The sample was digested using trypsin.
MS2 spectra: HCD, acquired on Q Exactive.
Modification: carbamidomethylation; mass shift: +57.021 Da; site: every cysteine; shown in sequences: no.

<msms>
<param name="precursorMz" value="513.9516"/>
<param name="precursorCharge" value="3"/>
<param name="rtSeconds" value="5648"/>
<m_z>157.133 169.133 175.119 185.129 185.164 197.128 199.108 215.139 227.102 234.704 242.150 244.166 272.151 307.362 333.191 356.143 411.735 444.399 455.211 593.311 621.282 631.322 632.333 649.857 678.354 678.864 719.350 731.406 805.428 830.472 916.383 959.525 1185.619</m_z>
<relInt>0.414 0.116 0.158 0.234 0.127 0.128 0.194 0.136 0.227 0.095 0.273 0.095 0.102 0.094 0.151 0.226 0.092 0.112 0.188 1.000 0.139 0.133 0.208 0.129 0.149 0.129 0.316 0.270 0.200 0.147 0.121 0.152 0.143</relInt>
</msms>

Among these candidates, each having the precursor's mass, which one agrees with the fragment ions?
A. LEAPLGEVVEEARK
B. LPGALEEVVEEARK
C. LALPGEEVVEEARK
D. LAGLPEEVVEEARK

Candidate D.

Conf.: 99%
Assigned peaks: y5 at 632.333 | y6 at 731.406 | y7 at 830.472 | y8 at 959.525 | y10 at 1185.619 | y10²⁺ at 593.311 | y11²⁺ at 649.857 | y12²⁺ at 678.354 | b2 at 185.129 | b3 at 242.150 | a2 at 157.133 | int PE-CO at 199.108 | int PE at 227.102 | int PEE at 356.143 | int PEEV at 455.211